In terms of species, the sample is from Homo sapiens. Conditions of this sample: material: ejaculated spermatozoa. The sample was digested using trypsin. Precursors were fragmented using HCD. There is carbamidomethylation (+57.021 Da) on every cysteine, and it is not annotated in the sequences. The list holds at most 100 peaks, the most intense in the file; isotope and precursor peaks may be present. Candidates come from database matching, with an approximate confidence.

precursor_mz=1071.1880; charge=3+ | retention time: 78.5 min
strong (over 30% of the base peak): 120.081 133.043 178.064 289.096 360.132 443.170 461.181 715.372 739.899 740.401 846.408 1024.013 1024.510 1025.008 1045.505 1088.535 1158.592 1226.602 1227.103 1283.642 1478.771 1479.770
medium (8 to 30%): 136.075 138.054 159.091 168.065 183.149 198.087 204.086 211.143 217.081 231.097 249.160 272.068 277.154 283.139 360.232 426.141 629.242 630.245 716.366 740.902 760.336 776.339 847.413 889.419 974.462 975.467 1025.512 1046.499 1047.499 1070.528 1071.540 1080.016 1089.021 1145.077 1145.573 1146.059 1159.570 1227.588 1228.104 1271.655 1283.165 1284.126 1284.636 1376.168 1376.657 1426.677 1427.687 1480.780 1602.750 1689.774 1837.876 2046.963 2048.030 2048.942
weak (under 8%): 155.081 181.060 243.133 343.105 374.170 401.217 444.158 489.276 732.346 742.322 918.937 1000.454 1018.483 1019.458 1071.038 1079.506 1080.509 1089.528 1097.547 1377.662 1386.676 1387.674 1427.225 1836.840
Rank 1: CQATWLYLEPIFSSEDIIAQMPEEGRK
Reliability: 99%
Close rivals: none found
Chemical formula: C143H219N35O45S2; Measured neutral mass: 3210.542 Da; Residues whose order the peaks leave open: C1-Q2, P10-I11, S14-E15, P22-E23, G25-K27
Peak annotations: y(3) at 360.232, y(4) at 489.276, y(6) at 715.372, y(7) at 846.408, y(8) at 974.462, y(9) at 1045.505, y(10) at 1158.592, y(11) at 1271.655, y(12) at 1386.676, y(14) at 1602.750, y(15) at 1689.774, y(16) at 1836.840, y(16)^2+ at 918.937, y(18)^2+ at 1024.013, y(19)^2+ at 1088.535, y(20)^2+ at 1145.077, y(21)^2+ at 1226.602, y(22)^2+ at 1283.165, y(23)^2+ at 1376.168, b(2) at 289.096, b(3) at 360.132, b(4) at 461.181, b(6) at 760.336, y(19)-H2O^2+ at 1079.506, y(19)-NH3^2+ at 1080.016, b(2)-NH3 at 272.068, b(3)-NH3 at 343.105, b(4)-H2O at 443.170, b(4)-NH3 at 444.158, b(5)-H2O at 629.242, b(5)-NH3 at 630.245, b(6)-H2O at 742.322, b(8)-H2O at 1018.483, b(8)-NH3 at 1019.458, a(1) at 133.043, a(6) at 732.346, internal PI-CO at 183.149, internal PI at 211.143, internal SE at 217.081, internal LE at 243.133, internal LY-CO at 249.160, internal LY at 277.154, internal TWL at 401.217, imm F at 120.081, imm Y at 136.075, imm W at 159.091, y(7) M+1 at 847.413, y(8) M+1 at 975.467, y(18)^2+ M+1 at 1024.510, y(18)^2+ M+2 at 1025.008, y(18)^2+ M+3 at 1025.512, y(9) M+1 at 1046.499, y(9) M+2 at 1047.499, y(19)-NH3^2+ M+1 at 1080.509, y(20)^2+ M+1 at 1145.573, y(21)^2+ M+1 at 1227.103, y(12) M+1 at 1387.674